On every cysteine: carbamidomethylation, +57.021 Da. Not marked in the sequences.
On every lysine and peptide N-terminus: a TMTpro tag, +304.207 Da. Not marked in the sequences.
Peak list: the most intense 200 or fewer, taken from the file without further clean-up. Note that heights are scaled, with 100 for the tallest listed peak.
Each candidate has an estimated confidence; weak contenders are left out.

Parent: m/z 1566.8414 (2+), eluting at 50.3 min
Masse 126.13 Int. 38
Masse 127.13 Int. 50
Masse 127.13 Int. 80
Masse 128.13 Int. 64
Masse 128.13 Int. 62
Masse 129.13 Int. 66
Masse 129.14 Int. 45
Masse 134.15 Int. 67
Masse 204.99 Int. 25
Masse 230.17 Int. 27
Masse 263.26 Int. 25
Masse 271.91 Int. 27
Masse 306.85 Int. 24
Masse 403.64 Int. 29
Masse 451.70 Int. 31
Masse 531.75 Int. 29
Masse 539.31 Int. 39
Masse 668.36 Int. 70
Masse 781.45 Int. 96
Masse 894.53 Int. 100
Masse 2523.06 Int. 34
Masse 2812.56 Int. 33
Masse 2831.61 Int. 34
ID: YAELLVSQGVVNQPEYEEEISK - 60%
Neutral mass: 3131.668 Da
Annotated peaks: b2 at 539.31, b3 at 668.36, b4 at 781.45, b5 at 894.53, tag reporter at 126.13, tag reporter at 127.13, tag reporter at 127.13, tag reporter at 128.13, tag reporter at 128.13, tag reporter at 129.13, tag reporter at 129.14, tag reporter at 134.15

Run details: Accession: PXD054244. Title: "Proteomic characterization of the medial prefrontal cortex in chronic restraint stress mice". Organism of origin: Mus musculus. Experimental condition: material: medial prefrontal cortex. Enzyme: trypsin. The peptides were measured on Orbitrap Fusion Lumos.